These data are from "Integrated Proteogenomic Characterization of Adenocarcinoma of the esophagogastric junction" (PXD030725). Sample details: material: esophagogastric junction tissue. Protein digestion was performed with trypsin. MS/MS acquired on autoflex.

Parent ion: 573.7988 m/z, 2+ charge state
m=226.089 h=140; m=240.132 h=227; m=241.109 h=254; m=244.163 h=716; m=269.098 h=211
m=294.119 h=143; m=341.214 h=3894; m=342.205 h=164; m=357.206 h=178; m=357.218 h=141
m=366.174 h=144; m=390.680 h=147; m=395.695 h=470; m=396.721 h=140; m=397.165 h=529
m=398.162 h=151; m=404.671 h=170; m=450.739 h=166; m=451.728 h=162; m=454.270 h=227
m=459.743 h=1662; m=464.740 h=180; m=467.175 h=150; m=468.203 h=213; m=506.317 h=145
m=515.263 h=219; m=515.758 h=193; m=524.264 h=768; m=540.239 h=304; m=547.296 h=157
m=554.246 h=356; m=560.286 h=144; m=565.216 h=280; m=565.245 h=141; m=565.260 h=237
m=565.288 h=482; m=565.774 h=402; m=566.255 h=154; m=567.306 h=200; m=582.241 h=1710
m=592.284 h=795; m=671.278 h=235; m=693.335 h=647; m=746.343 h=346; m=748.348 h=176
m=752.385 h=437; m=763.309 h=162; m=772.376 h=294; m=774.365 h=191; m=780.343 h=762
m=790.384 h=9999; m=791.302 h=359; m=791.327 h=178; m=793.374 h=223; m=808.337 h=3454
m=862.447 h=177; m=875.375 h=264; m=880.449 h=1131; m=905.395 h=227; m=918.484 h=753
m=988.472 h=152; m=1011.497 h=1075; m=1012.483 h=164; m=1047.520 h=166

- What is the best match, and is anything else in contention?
  #1 VEKPTMQASR [99%]

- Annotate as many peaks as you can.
  592.284 (y5); 693.335 (y6); 790.384 (y7); 395.695 (y7²⁺); 918.484 (y8); 459.743 (y8²⁺); 1047.520 (y9); 524.264 (y9²⁺); 357.218 (b3); 454.270 (b4); 772.376 (y7-H2O); 450.739 (y8-H2O²⁺); 515.263 (y9-H2O²⁺); 515.758 (y9-NH3²⁺); 565.288 (p-NH3²⁺)
Another precursor seems to contribute: HMQANPEPPK, charge 2, m/z 574.77; its peaks: 244.163 (y2); 341.214 (y3); 397.165 (b3); 468.203 (b4); 582.241 (b5); 808.337 (b7); 880.449 (y8); 905.395 (b8)